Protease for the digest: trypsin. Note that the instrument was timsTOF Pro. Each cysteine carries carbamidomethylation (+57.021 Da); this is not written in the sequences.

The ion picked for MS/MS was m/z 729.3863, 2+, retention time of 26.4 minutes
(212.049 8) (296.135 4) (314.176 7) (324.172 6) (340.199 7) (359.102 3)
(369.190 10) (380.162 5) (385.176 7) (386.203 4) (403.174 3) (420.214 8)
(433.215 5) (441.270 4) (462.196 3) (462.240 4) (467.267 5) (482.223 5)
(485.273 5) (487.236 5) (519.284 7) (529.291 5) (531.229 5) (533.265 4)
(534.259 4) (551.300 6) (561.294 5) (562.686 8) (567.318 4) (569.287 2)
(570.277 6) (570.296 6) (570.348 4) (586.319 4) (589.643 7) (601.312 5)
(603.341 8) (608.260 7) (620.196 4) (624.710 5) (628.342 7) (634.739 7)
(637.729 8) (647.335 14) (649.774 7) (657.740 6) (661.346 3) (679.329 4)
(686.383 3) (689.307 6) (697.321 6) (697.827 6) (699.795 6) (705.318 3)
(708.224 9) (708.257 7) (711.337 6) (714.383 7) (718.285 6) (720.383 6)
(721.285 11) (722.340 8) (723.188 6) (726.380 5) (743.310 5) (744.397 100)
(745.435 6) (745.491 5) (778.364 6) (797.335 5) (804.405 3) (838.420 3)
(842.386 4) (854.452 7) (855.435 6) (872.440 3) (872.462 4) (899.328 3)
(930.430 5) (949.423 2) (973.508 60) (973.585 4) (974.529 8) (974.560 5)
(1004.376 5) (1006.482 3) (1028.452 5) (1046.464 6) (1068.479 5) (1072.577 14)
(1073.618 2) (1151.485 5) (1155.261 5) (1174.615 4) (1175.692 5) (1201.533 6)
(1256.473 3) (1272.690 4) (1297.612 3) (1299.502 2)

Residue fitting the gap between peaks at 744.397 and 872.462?
The gap comes to 128.065. The residue that fits is glutamine (Q), residue mass 128.059.

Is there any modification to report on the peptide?
Modifications to report: none.

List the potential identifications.
GQVTVTQPGAVSSAR 99%

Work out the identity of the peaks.
324.172 [y7++]; 386.203 [b4]; 420.214 [y4]; 467.267 [b5-H2O]; 485.273 [b5]; 519.284 [y5]; 569.287 [b6-NH3]; 586.319 [b6]; 628.342 [y13-NH3++]; 647.335 [y7]; 686.383 [a7]; 714.383 [b7]; 720.383 [precursor-H2O++]; 726.380 [y8-H2O]; 744.397 [y8]; 854.452 [y9-H2O]; 855.435 [y9-NH3]; 872.462 [y9]; 973.508 [y10]; 1072.577 [y11]; 1272.690 [y13]